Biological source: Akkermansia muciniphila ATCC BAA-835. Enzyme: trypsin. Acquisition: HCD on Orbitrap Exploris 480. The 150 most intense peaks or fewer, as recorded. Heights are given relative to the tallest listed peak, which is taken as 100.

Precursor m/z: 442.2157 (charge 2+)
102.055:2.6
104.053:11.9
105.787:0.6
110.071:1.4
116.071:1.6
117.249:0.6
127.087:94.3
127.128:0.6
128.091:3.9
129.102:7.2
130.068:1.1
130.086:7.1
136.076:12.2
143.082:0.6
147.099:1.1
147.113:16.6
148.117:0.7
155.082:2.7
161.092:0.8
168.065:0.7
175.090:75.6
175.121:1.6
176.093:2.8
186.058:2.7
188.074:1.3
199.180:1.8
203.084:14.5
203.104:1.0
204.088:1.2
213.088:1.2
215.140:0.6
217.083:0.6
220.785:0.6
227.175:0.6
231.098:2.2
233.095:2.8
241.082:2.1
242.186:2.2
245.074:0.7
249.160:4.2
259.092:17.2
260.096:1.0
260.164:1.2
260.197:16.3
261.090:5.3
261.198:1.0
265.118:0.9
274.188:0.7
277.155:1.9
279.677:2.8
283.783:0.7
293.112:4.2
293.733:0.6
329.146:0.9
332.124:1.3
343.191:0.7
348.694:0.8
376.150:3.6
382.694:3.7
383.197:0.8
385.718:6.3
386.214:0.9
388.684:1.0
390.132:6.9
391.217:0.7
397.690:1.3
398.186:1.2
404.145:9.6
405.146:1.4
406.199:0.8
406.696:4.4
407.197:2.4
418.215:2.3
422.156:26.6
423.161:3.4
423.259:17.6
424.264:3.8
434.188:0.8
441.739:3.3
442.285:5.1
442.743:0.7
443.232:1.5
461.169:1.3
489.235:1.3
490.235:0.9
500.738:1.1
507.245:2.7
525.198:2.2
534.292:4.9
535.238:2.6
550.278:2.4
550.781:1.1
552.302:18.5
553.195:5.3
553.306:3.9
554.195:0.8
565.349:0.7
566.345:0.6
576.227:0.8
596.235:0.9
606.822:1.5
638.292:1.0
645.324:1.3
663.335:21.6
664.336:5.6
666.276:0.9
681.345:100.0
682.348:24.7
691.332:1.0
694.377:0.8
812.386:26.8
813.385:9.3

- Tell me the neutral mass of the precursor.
  Evaluating 2 × (m/z − 1.00728) gives 882.417 Da.

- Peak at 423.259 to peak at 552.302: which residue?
  Observed difference: 129.043. Matching residue: glutamate (E). Residue mass: 129.043.

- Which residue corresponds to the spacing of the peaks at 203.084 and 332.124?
  Gap 129.040: glutamate (E), residue mass 129.043.

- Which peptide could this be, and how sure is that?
  AMEEYIK
Probability correct: 99%

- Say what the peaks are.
  m/z 147.113: y1
m/z 260.197: y2
m/z 423.259: y3
m/z 552.302: y4
m/z 681.345: y5
m/z 812.386: y6
m/z 406.696: y6²⁺
m/z 203.084: b2
m/z 332.124: b3
m/z 461.169: b4
m/z 129.102: y1-H2O
m/z 130.086: y1-NH3
m/z 242.186: y2-H2O
m/z 534.292: y4-H2O
m/z 663.335: y5-H2O
m/z 397.690: y6-H2O²⁺
m/z 398.186: y6-NH3²⁺
m/z 175.090: a2
m/z 231.098: EE-CO internal
m/z 233.095: ME-CO internal
m/z 241.082: EE-H2O internal
m/z 249.160: YI-CO internal
m/z 259.092: EE internal
m/z 261.090: ME internal
m/z 265.118: EY-CO internal
m/z 277.155: YI internal
m/z 293.112: EY internal
m/z 390.132: MEE internal
m/z 404.145: EEY-H2O internal
m/z 406.199: EYI internal
m/z 422.156: EEY internal
m/z 535.238: EEYI internal
m/z 553.195: MEEY internal
m/z 102.055: immonium E
m/z 104.053: immonium M
m/z 136.076: immonium Y
m/z 148.117: y1 13C
m/z 176.093: a2 13C
m/z 204.088: b2 13C
m/z 260.096: EE internal 13C
m/z 261.198: y2 13C
m/z 405.146: EEY-H2O internal 13C
m/z 407.197: y6²⁺ 13C
m/z 423.161: EEY internal 13C
m/z 424.264: y3 13C
m/z 553.306: y4 13C
m/z 554.195: MEEY internal 13C
m/z 664.336: y5-H2O 13C
m/z 682.348: y5 13C
m/z 813.385: y6 13C

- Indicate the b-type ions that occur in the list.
  b2, b3 and b4.

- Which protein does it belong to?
  Uncharacterized protein (Amuc_1656, B2UM31), residues 88 to 94.

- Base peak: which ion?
  The peak at m/z 681.345 is y5: the last 5 residues (EEYIK), charge 1+.